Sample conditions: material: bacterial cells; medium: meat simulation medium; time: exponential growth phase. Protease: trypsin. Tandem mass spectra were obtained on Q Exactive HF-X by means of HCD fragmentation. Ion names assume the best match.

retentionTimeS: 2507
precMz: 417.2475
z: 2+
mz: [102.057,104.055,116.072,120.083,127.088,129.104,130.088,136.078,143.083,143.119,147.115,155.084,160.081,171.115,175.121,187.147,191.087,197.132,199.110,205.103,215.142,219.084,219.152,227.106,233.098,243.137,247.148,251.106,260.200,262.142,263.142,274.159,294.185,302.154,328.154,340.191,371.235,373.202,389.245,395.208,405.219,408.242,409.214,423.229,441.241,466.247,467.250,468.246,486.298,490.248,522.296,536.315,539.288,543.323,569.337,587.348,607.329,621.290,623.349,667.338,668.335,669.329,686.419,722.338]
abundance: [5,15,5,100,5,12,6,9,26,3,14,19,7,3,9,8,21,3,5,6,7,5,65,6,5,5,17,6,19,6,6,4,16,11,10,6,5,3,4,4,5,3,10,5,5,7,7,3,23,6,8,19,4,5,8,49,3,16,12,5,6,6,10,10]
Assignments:
mz,ion
102.057,immonium E
120.083,immonium F
129.104,y1-H2O
130.088,y1-NH3
147.115,y1
171.115,internal-TP-CO
199.110,internal-TP
215.142,internal-EL-CO
219.152,a2
227.106,internal-PE
243.137,internal-EL
247.148,b2
260.200,y2
328.154,internal-TPE
340.191,internal-PEL
371.235,y3-H2O
389.245,y3
408.242,precursor-H2O(2+)
441.241,internal-TPEL
486.298,y4
569.337,y5-H2O
587.348,y5
686.419,y6
Likeliest peptide: FVTPELK (confidence 99%)
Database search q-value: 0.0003